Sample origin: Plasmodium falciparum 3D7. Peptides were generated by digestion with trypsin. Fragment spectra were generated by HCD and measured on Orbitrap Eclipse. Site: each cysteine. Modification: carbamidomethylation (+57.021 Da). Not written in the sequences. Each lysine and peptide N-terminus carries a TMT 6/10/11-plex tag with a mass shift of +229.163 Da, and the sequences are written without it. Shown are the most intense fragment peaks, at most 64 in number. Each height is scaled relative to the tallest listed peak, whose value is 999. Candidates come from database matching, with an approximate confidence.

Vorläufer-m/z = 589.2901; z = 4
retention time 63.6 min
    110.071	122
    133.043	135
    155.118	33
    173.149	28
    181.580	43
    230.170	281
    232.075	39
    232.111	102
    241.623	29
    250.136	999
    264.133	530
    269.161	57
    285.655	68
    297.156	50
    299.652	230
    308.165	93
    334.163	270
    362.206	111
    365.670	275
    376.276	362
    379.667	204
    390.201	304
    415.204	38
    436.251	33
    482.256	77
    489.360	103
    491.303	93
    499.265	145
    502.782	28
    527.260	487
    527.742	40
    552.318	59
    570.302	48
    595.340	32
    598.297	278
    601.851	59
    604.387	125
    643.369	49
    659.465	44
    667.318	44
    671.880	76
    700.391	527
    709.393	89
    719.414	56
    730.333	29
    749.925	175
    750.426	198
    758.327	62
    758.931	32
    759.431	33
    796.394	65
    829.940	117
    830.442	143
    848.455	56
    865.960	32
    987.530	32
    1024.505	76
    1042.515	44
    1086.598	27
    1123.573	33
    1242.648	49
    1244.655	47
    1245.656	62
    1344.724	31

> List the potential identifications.
CHACVGGT(ph)VVREDIDK
Reliability: very strong, 99%

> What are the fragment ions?
110.071: H immonium
133.043: C(cam) immonium
230.170: intact tag
232.075: internal-AC
264.133: b2(2+)
299.652: b3(2+)
362.206: a1
376.276: y1
379.667: b4(2+)
390.201: b1
491.303: y2
499.265: a2
502.782: y6(2+)
527.260: b2
527.742: b8-H3PO4(2+)
552.318: y7(2+)
570.302: a3
598.297: b3
601.851: y8(2+)
604.387: y3
643.369: y9-H3PO4(2+)
671.880: y10-H3PO4(2+)
700.391: y11-H3PO4(2+)
719.414: y4
730.333: a4
749.925: y12-H3PO4(2+)
750.426: y12-H3PO4(2+) iso1
758.327: b4
829.940: y13-H3PO4(2+)
830.442: y5-H2O
848.455: y5
987.530: y6-NH3
1086.598: y7-NH3

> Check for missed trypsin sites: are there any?
Uncut after R11; total 1.

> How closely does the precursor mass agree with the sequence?
Calculated m/z: 589.2904; error: -0.5 ppm.